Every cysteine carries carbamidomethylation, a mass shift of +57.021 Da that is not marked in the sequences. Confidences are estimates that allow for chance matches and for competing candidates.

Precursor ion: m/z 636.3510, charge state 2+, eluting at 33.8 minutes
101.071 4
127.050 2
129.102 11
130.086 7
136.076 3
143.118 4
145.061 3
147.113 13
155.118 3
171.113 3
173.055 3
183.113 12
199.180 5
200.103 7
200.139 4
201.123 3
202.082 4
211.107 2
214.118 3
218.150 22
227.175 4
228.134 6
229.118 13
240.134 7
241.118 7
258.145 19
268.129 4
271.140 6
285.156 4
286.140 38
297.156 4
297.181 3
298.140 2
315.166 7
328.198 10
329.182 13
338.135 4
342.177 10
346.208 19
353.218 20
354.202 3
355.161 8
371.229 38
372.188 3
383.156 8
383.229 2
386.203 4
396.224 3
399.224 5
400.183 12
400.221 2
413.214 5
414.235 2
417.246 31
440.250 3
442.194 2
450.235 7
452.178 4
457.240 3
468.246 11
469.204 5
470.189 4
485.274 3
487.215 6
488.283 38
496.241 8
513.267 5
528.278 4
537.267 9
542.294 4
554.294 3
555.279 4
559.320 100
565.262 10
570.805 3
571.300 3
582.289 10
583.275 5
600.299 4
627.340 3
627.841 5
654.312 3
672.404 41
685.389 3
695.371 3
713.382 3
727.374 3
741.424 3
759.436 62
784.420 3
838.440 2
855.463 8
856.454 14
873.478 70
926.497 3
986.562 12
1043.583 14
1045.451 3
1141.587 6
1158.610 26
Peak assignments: 147.113 is y1 +K | 218.150 is y2 +A | 346.208 is y3 +Q | 417.246 is y4 +A | 488.283 is y5 +A | 559.320 is y6 +A | 672.404 is y7 +I | 759.436 is y8 +S | 873.478 is y9 +N | 986.562 is y10 +L | 1043.583 is y11 +G | 1158.610 is y12 +N[Deamidated] | 229.118 is b2 +LN[Deamidated] | 286.140 is b3 +G | 399.224 is b4 +L | 513.267 is b5 +N | 600.299 is b6 +S | 713.382 is b7 +I | 784.420 is b8 +A | 855.463 is b9 +A | 926.497 is b10 +A | 129.102 is y1-H2O | 130.086 is y1-NH3 | 200.139 is y2-H2O | 328.198 is y3-H2O | 329.182 is y3-NH3 | 400.221 is y4-NH3 | 542.294 is y6-NH3 | 741.424 is y8-H2O | 856.454 is y9-NH3 | 485.274 is y10-NH3^2+ | 1141.587 is y12-NH3 | 570.805 is y12-H2O^2+ | 571.300 is y12-NH3^2+ | 211.107 is b2-H2O | 268.129 is b3-H2O | 496.241 is b5-NH3 | 582.289 is b6-H2O | 583.275 is b6-NH3 | 695.371 is b7-H2O | 201.123 is a2 | 258.145 is a3 | 371.229 is a4 | 685.389 is a7 | 627.340 is parent-H2O^2+ | 627.841 is parent-NH3^2+ | 143.118 is internal GL-CO | 145.061 is internal N[Deamidated]G-CO | 171.113 is internal GL | 173.055 is internal N[Deamidated]G | 200.103 is internal AQ | 202.082 is internal NS | 214.118 is internal AAA | 228.134 is internal LN | 271.140 is internal AAQ | 285.156 is internal GLN | 297.156 is internal LNS-H2O | 315.166 is internal LNS | 342.177 is internal AAAQ | 372.188 is internal GLNS | 386.203 is internal NSIA | 400.183 is internal N[Deamidated]GLN | 101.071 is imm(Q)
Top candidate: LN[Deamidated]GLNSIAAAQAK
How sure: firm, 99%
Share of listed intensity explained: 81%
Cleavages seen: 12 of 12
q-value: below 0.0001

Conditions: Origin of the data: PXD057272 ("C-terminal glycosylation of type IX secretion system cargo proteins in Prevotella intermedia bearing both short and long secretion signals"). Origin (species): Prevotella intermedia ATCC 25611 = DSM 20706. Conditions of this sample: strain: ATCC 25611; medium: brain-heart infusion and tryptic soy broth with hemin, vitamin K and cysteine; time: 24 h growth. The peptides result from digestion with trypsin. MS instrument: Orbitrap Fusion Lumos.